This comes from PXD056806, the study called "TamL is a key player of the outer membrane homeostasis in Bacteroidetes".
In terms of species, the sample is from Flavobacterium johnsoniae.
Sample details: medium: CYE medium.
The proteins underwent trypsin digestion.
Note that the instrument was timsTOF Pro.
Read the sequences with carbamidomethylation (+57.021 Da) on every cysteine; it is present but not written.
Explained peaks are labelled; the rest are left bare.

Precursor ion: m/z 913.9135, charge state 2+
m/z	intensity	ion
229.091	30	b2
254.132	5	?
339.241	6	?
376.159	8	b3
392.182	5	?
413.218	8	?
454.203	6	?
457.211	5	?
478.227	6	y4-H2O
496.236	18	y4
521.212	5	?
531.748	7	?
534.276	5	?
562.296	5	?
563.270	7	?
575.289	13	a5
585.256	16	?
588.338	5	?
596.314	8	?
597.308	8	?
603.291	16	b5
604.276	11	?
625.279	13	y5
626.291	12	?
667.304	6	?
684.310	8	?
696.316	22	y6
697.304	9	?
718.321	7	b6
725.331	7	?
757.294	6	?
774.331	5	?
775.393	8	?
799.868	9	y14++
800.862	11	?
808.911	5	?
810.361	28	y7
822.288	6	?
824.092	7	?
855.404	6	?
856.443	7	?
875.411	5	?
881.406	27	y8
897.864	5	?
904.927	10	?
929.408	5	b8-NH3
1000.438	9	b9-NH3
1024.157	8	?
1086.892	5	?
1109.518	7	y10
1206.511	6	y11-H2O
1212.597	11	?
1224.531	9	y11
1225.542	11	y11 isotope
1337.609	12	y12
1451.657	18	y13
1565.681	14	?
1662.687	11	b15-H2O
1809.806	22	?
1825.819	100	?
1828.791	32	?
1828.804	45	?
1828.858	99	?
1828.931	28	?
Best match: NNFNLDDIANAEADYK
How sure: secure
Mods: none | Elemental formula: C78H115N21O30 | Explained intensity: 32% | Bonds covered: 10 of 15 | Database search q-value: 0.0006 | From protein: Aminopeptidase (Fjoh_4511, A5FBB6) | Location: 155-170 | Organism: Flavobacterium johnsoniae | Residues the ladder does not order: D7-I8, A13-K16